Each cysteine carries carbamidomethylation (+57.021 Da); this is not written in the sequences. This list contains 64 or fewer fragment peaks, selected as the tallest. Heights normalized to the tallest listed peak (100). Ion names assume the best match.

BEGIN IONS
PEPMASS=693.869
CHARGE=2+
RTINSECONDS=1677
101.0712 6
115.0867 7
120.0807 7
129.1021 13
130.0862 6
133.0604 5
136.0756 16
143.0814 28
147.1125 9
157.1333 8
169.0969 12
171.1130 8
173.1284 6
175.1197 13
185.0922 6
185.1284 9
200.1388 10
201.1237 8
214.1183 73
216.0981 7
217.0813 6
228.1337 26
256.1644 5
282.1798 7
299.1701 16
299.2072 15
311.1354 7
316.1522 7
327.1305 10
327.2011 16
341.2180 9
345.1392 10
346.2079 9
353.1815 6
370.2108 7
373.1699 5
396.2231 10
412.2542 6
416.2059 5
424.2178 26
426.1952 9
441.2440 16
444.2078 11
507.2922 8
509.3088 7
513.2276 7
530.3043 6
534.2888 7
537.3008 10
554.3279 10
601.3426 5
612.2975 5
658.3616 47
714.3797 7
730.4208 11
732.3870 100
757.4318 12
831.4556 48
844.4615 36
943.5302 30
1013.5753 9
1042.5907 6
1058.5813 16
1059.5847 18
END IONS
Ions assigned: {"175.1197": "y1", "530.3043": "y6", "601.3426": "y7", "658.3616": "y8", "757.4318": "y9", "844.4615": "y10", "943.5302": "y11", "1042.5907": "y12", "216.0981": "b3", "345.1392": "b4", "444.2078": "b5", "327.1305": "b4-H2O", "426.1952": "b5-H2O", "612.2975": "b7-H2O", "101.0712": "a2", "228.1337": "int(VGA)", "299.1701": "int(VGAA)", "316.1522": "int(SEV)"}
Candidates:
1. GASEVVSVGAAAAAAR [very strong, 99%]
Theoretical neutral mass: 1385.7263 Da
Looks chimeric with: AAALNIVPTSTGAAK/2 at m/z 692.89, with b2 143.0814, y1 147.1125, b3 214.1183, b4 327.2011, y4 346.2079, b5 441.2440, y6 534.2888, b6 554.3279, y8 732.3870, y9 831.4556, y11 1058.5813

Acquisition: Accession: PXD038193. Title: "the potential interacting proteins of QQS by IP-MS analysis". Biological source: Arabidopsis thaliana. The study looks for proteins that interact with QQS in Arabidopsis anthers at flower stages 12-15. Anthers from plants overexpressing tagged QQS (35S:QQS-Flag or 35S:QQS-GFP) and from wild type were immunoprecipitated with anti-FLAG or anti-GFP and analysed by MS. Wild type serves as the background control for each tag. Recorded for this sample: material: anthers; time: flower stage 12-15; genotype: QQS overexpression (35S:QQS-GFP); extract: anti-GFP immunoprecipitation. Digestion: trypsin. Precursors were fragmented using HCD; instrument: LTQ.